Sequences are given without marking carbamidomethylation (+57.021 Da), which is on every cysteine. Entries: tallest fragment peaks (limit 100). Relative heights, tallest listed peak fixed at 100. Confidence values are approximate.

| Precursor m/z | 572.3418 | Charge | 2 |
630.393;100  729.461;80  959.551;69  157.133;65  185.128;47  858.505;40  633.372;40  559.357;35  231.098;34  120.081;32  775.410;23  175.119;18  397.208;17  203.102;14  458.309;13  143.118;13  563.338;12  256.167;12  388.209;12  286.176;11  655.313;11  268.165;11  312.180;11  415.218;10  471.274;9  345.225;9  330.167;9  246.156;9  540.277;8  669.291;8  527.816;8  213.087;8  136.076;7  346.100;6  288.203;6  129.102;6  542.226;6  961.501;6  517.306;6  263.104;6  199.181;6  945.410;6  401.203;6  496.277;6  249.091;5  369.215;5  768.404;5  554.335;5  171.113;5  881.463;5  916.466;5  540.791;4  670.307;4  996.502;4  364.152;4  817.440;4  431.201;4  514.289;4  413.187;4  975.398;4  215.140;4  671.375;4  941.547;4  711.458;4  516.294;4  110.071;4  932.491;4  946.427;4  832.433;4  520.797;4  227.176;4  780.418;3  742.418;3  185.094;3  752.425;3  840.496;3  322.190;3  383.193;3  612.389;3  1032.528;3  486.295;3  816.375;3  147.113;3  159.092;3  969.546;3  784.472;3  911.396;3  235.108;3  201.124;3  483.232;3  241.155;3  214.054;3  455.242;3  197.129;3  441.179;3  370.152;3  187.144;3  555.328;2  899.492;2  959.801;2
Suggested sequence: ALTEVATLVAR, probability 99%
Matched intensity: 64%; Bond coverage: 9 of 10; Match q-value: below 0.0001
Peak assignments:
143.118	int. VA-CO
157.133	a2
171.113	int. VA
175.119	y1
185.128	b2
187.144	int. LT-CO
197.129	int. LT-H2O
203.102	int. TE-CO
213.087	int. TE-H2O
215.140	int. LT
231.098	int. TE
246.156	y2
268.165	b3-H2O
286.176	b3
330.167	int. TEV
345.225	y3
397.208	b4-H2O
401.203	int. TEVA
415.218	b4
458.309	y4
471.274	y9-H2O^2
486.295	a5
496.277	b5-H2O
514.289	b5
527.816	y10-H2O^2
559.357	y5
563.338	precursor-H2O^2
612.389	y6-H2O
630.393	y6
711.458	y7-H2O
729.461	y7
840.496	y8-H2O
858.505	y8
941.547	y9-H2O
959.551	y9

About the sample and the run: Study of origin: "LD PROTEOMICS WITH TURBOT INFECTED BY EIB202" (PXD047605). Organism(s): Scophthalmus maximus. The digesting enzyme was trypsin. Acquired on Q Exactive HF with HCD.